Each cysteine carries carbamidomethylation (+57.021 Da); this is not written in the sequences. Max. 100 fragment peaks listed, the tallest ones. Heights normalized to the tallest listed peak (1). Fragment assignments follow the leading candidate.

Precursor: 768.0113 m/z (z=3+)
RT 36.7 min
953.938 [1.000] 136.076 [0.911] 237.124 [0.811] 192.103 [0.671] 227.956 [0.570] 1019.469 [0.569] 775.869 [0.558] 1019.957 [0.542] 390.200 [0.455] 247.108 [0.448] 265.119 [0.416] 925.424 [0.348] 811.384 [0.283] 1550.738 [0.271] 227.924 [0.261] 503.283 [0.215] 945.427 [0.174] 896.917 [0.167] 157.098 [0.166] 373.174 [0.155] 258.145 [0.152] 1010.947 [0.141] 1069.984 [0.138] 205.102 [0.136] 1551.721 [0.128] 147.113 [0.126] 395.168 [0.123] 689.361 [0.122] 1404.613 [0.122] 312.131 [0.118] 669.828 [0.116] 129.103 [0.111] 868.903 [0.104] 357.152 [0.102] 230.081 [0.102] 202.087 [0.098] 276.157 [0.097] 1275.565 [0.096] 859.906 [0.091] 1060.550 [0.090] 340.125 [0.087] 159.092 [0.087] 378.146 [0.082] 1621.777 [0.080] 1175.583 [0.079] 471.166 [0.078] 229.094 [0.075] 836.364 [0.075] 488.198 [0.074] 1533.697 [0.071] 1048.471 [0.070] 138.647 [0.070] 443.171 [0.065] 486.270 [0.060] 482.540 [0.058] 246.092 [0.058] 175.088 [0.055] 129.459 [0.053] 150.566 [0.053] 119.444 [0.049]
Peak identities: 147.113 -> y1 +K | 276.157 -> y2 +E | 390.200 -> y3 +N | 503.283 -> y4 +L | 689.361 -> y5 +W | 1060.550 -> y8 +RSQ | 1175.583 -> y9 +D | 669.828 -> y10(2+) +Y | 1550.738 -> y12 +PD | 775.869 -> y12(2+) | 1621.777 -> y13 +A | 811.384 -> y13(2+) | 896.917 -> y15(2+) +GN | 925.424 -> y16(2+) +G | 953.938 -> y17(2+) +G | 1019.469 -> y18(2+) +M | 1069.984 -> y19(2+) +T | 265.119 -> b2 +YT | 129.103 -> y1-H2O | 258.145 -> y2-H2O | 373.174 -> y3-NH3 | 1533.697 -> y12-NH3 | 859.906 -> y14-NH3(2+) | 945.427 -> y17-NH3(2+) | 1010.947 -> y18-NH3(2+) | 247.108 -> b2-H2O | 378.146 -> b3-H2O | 237.124 -> a2 | 229.094 -> internal-GGN | 246.092 -> internal-MGG | 136.076 -> Y immonium | 159.092 -> W immonium
Matches:
* YTMGGGNAPDYDRSQWLNEK, 99%
PTMs: none | Precursor error: +0.0 ppm | Matched intensity: 67% | Bonds covered: 15 of 19 | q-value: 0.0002 | From protein: Glutathione S-transferase (LOC101705794, A0AAX6PK27) | Location: 33-52 | Observed mass: 2301.012 Da | Order not shown by the fragments: G6-N7, P9-D10, R13-Q15

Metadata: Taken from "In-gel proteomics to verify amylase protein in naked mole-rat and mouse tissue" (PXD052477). Organisms in this study: Mus musculus and Heterocephalus glaber. The sample: extract: in-gel tryptic digest. The peptides come from proteins digested with trypsin. Measured on Orbitrap Exploris 480 (HCD).